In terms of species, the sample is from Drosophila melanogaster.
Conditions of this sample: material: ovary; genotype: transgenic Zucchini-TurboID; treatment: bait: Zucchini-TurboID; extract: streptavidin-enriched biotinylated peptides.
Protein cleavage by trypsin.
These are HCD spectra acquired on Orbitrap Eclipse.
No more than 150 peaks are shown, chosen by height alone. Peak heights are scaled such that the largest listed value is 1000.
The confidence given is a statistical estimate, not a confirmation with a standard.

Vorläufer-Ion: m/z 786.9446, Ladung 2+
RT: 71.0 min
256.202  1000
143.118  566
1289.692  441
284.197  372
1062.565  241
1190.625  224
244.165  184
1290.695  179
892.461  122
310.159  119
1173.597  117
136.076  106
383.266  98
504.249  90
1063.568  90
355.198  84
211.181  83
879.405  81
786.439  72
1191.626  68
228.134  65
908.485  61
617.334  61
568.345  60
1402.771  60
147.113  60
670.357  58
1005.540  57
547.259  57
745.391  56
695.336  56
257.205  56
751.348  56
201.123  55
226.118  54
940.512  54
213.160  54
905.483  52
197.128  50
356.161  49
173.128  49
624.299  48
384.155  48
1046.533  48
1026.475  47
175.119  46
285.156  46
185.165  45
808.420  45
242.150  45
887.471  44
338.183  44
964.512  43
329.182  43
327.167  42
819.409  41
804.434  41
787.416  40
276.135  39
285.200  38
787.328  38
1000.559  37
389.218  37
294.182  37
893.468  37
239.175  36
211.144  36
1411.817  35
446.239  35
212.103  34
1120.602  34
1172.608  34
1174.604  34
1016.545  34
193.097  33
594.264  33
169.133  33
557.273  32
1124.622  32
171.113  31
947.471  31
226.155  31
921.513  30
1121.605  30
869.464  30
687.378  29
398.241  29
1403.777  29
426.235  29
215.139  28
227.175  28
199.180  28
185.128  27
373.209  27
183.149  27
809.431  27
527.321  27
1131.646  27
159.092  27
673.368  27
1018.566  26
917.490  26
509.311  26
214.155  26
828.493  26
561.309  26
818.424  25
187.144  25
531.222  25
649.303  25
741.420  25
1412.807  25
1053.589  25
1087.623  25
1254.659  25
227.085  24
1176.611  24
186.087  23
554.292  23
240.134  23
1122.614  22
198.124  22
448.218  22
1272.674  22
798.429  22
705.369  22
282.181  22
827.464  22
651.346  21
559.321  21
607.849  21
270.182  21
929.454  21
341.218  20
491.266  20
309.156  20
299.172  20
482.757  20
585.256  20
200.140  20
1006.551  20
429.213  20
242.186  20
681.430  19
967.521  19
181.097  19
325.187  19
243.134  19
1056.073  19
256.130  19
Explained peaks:
  147.113 y_1 +K
  244.165 y_2 +P
  373.209 y_3 +E
  504.249 y_4 +M
  617.334 y_5 +I
  745.391 y_6 +Q
  892.461 y_7 +F
  1005.540 y_8 +L
  1062.565 y_9 +G
  1190.625 y_10 +Q
  1289.692 y_11 +V
  1402.771 y_12 +I
  171.113 b_1 +[+57.0215]-L
  284.197 b_2 +I
  383.266 b_3 +V
  568.345 b_5 +QG
  681.430 b_6 +L
  828.493 b_7 +F
  226.155 y_2-H2O
  355.198 y_3-H2O
  1172.608 y_10-H2O
  1173.597 y_10-NH3
  1272.674 y_11-NH3
  143.118 a_1
  256.202 a_2
  185.165 internal IV-CO
  186.087 internal QG
  200.140 internal VQ-CO
  213.160 internal IV
  214.155 internal QI-CO
  228.134 internal VQ
  242.150 internal QI
  276.135 internal FQ
  285.156 internal VQG
  299.172 internal QGL
  341.218 internal IVQ
  389.218 internal LFQ
  398.241 internal IVQG
  446.239 internal QGLF
  257.205 a_2 M+1
  285.200 b_2 M+1
  893.468 y_7 M+1
  1006.551 y_8 M+1
  1063.568 y_9 M+1
  1174.604 y_10-NH3 M+1
  1191.626 y_10 M+1
  1290.695 y_11 M+1
  1403.777 y_12 M+1
Proposed sequence: [+57.0215]-LIVQGLFQIMEPK
Estimated probability: 0.85
Close rivals: something else, probability 0.15
Mods: carbamidomethylation on the N-terminus
Formula: C73H121N17O19S
Calculated mass: 1571.8745 Da
Error: +0.1 ppm
Explained intensity: 59%
Backbone bonds with an ion: 12 of 12
Source protein: V-type proton ATPase subunit E (Vha26, P54611)
Organism: Drosophila melanogaster
Neutral mass: 1571.875 Da
Order taken from the database: none